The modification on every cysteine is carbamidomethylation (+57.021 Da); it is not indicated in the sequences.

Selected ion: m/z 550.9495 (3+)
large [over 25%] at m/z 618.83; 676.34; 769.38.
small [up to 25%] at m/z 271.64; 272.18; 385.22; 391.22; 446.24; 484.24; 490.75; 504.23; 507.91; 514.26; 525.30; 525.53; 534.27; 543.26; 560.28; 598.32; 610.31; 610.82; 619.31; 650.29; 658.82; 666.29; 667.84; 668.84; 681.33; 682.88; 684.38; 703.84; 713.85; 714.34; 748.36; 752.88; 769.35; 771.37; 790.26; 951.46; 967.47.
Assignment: IWDIRPYFNGVDR
Certainty: confident
Molecular formula: C77H111N21O20
Mass error: -2.9 ppm
Share of listed intensity explained: 76%
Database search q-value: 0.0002
Neutral mass: 1649.827 Da
Explained peaks: y4 (446.24); y5 (560.28); y8 (967.47); y8^2 (484.24); y10^2 (618.83); y11^2 (676.34); y12^2 (769.38); b5 (684.38); b6^2 (391.22); y5-17 (543.26); y5-18^2 (271.64); y10-17^2 (610.31); a2 (272.18); int. DIR (385.22)

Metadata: The biological material was derived from Adineta vaga. Experimental condition: material: whole animal soluble protein extract. enzyme=trypsin. Measured on timsTOF Pro.